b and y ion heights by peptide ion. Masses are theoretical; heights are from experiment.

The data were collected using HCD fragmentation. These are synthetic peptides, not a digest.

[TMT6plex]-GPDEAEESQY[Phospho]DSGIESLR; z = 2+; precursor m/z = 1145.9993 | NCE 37
175.119 400 y1
287.192 320 b1
288.203 100 y2
375.235 330 y3
384.244 20 b2
499.271 999 b3
504.278 110 y4
617.362 50 y5
628.314 330 b4
674.383 110 y6
699.351 190 b5
761.415 909 y7
828.394 230 b6
876.442 80 y8
957.436 240 b7
1044.468 80 b8
1119.472 40 y9
1172.527 80 b9
1334.562 80 y11
1415.557 30 b10
1463.605 30 y12
1530.583 80 b11
1592.648 30 y13
1663.685 40 y14
1674.637 20 b13
1787.721 10 b14
1792.727 40 y15
1916.764 20 b15

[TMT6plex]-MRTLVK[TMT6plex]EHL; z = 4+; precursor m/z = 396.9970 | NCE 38
132.102 200 y1
259.160 150 b2^2+
269.161 160 y2
309.683 110 b3^2+
361.211 80 b1
366.225 170 b4^2+
378.234 100 y4^2+
396.595 360 b6^3+
415.760 70 b5^2+
427.768 20 y5^2+
439.609 999 b7^3+
485.295 120 b8^3+
594.389 60 b6^2+
658.910 130 b7^2+
731.444 20 b4
830.512 70 b5

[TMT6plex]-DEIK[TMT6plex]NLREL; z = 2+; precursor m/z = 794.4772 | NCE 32
345.197 220 b1
417.246 50 y3
472.794 20 b4^2+
474.240 140 b2
501.319 40 y6^2+
529.816 20 b5^2+
530.330 60 y4
557.861 140 y7^2+
586.358 40 b6^2+
587.324 50 b3
622.382 999 y8^2+
644.373 50 y5
664.409 380 b7^2+
728.930 320 b8^2+
944.582 40 b4
1001.630 60 y6
1058.625 20 b5
1114.715 90 y7
1171.709 20 b6
1243.757 130 y8

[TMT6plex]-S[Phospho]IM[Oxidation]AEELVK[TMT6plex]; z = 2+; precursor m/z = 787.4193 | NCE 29
376.276 999 y1
397.169 470 b1
475.344 400 y2
510.253 50 b2
588.428 340 y3
657.288 120 b3
717.471 320 y4
728.325 80 b4
846.513 220 y5
857.368 80 b5
917.551 290 y6
986.410 80 b6
1064.586 120 y7
1099.494 70 b7
1177.670 120 y8
1198.563 120 b8

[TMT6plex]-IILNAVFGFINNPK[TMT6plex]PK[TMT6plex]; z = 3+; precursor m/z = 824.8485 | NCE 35
343.254 509 b1
376.276 170 y1
456.338 500 b2
464.323 689 y4^2+
473.328 999 y2
521.345 140 y5^2+
569.422 220 b3
578.366 140 y6^2+
683.465 420 b4
736.953 150 y9^2+
754.502 599 b5
853.571 470 b6
927.639 609 y4
952.562 150 y13^2+
1000.609 470 b14^2+
1041.682 180 y5
1057.661 350 b8
1155.725 230 y6
1204.729 130 b9

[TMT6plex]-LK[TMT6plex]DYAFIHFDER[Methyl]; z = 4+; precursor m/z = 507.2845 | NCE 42
189.135 250 y1
318.177 849 y2
343.254 40 b1
350.760 40 b2^2+
359.169 170 y5^2+
408.273 999 b3^2+
433.204 150 y3
489.805 629 b4^2+
525.323 949 b5^2+
580.273 350 y4
598.858 420 b6^2+
655.400 50 b7^2+
717.331 200 y5
815.539 30 b3
830.416 30 y6
977.484 10 y7
978.602 10 b4
1049.640 50 b5
1196.708 30 b6

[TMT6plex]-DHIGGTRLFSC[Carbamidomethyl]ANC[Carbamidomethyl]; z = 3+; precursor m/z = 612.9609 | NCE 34
179.048 999 y1
241.632 130 b2^2+
293.091 160 y2
298.174 50 b3^2+
326.684 40 b4^2+
345.197 569 b1
405.719 20 b6^2+
482.256 709 b2
483.770 170 b7^2+
540.312 90 b8^2+
595.340 100 b3
613.846 210 b9^2+
652.362 50 b4
657.362 240 b10^2+
709.383 40 b5
737.377 559 b11^2+
772.896 230 b12^2+
829.917 370 b13^2+

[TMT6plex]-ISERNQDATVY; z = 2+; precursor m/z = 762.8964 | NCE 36
182.081 80 y1
281.150 50 y2
343.254 150 b1
415.240 70 b5^2+
430.286 70 b2
479.269 50 b6^2+
536.783 999 b7^2+
559.329 160 b3
572.301 190 b8^2+
622.825 420 b9^2+
672.359 140 b10^2+
715.430 30 b4
829.473 30 b5
957.531 10 b6
966.464 60 y8
1072.558 160 b7
1095.506 10 y9
1143.596 40 b8
1182.539 110 y10
1244.643 60 b9

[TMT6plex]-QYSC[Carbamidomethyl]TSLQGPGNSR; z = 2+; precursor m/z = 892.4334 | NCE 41
175.119 400 y1
262.151 150 y2
358.229 999 b1
376.194 50 y3
433.215 40 y4
521.292 350 b2
530.268 270 y5
587.290 350 y6
608.324 250 b3
715.348 120 y7
768.355 220 b4
828.432 130 y8
869.402 210 b5
915.464 160 y9
956.435 360 b6
1016.512 110 y10
1069.519 130 b7
1176.543 110 y11
1197.577 80 b8
1254.599 40 b9
1263.575 190 y12
1426.638 190 y13
1609.748 60 b13

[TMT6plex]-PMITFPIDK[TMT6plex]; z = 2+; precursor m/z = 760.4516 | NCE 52
327.223 120 b1
376.276 619 y1
458.263 999 b2
491.303 160 y2
571.348 310 b3
604.387 40 y3
672.395 140 b4
701.440 110 y4
819.464 10 b5

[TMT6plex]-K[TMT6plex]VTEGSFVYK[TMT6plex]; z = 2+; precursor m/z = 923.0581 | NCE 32
376.276 999 y1
530.824 90 b6^2+
539.339 939 y2
587.428 889 b1
604.358 260 b7^2+
638.407 310 y3
653.892 300 b8^2+
686.497 410 b2
735.424 130 b9^2+
785.476 180 y4
787.544 160 b3
872.508 100 y5
916.587 500 b4
929.529 579 y6
973.608 110 b5
1058.572 150 y7
1060.640 160 b6
1159.620 370 y8
1207.709 260 b7
1258.688 360 y9
1306.777 440 b8
1469.840 240 b9